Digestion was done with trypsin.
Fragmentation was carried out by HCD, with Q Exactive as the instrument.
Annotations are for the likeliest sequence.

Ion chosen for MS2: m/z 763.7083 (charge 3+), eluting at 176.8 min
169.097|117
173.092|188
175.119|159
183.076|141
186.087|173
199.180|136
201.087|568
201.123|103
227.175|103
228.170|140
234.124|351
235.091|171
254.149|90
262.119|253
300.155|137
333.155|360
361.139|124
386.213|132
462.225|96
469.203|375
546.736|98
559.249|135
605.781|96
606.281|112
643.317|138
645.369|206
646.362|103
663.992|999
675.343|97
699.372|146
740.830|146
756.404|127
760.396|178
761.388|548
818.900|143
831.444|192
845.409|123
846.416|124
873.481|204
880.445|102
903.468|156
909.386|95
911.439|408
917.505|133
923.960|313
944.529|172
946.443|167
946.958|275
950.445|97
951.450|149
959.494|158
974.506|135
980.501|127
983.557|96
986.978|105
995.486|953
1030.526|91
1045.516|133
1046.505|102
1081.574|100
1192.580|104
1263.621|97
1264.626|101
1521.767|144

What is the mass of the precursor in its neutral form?
Mass (neutral) 2288.103 Da, computed as (m/z − 1.00728) × 3.

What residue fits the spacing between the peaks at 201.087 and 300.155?
Measured gap 99.068 versus residue mass 99.068: a match to valine (V).

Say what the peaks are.
a2 (173.092), y1 (175.119), b2-H2O (183.076), b2 (201.087), b3 (300.155), internal PAGQD (469.203), y6 (645.369), y19+++ (663.992), y7 (760.396), y14++ (761.388), y15++ (818.900), y8 (873.481), y17++ (911.439), y18++ (946.958), y19-NH3++ (986.978), y19++ (995.486), y10 (1081.574), y14 (1521.767)

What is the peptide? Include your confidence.
EAVPAGQDPDLDHALDALAQSR (99%)